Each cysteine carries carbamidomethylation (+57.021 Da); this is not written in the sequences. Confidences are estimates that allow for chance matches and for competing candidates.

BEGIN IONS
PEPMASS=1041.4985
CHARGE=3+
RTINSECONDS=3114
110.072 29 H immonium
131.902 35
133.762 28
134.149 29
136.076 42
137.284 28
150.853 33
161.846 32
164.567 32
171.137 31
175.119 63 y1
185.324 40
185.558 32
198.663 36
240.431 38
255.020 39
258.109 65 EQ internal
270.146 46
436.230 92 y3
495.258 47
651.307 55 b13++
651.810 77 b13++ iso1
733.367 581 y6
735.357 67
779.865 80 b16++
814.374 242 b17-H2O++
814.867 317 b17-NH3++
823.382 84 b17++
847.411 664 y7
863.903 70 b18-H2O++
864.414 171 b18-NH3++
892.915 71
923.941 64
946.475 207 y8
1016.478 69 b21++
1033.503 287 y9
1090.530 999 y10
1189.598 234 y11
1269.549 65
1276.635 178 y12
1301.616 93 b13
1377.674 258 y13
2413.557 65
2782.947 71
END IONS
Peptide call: TEQGGAHFSVSSLAEGSVTSVGSVNPAENFR at M+1
P(correct): 90%
Matched intensity: 84%
Bond coverage: 13 of 30
Taxon: Homo sapiens
Order taken from the database: T1-L13, A14-G16, P26-E28, N29-F30

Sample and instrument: Derived from Homo sapiens. Protein digestion was performed with trypsin. MS2 fragmentation method: HCD.